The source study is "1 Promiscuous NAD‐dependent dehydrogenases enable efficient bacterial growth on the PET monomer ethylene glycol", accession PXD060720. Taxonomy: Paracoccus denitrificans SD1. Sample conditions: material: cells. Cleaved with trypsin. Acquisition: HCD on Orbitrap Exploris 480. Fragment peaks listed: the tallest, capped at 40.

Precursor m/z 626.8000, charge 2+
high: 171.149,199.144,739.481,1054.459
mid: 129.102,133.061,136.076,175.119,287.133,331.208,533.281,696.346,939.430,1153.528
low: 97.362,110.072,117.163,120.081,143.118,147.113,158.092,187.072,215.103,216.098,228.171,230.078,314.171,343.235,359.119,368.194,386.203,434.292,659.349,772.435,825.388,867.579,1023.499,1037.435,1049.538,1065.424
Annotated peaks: {"136.076": "imm Y", "158.092": "y1-NH3", "171.149": "a2", "175.119": "y1", "199.144": "b2", "215.103": "internal-VD", "230.078": "internal-DN", "314.171": "b3", "331.208": "y3", "359.119": "internal-DNE", "533.281": "y4", "696.346": "y5", "825.388": "y6", "939.430": "y7", "1037.435": "y8-NH3", "1054.459": "y8", "1153.528": "y9"}
Top hit: VVDNEYW(ox)GVR [high, 90%]
Mods: oxidation on W7; Share of listed intensity explained: 67%; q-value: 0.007; Source protein: Small ribosomal subunit protein bS6 (rpsF, A1B0F8); Protein positions: 37-46; Protein's organism: Paracoccus denitrificans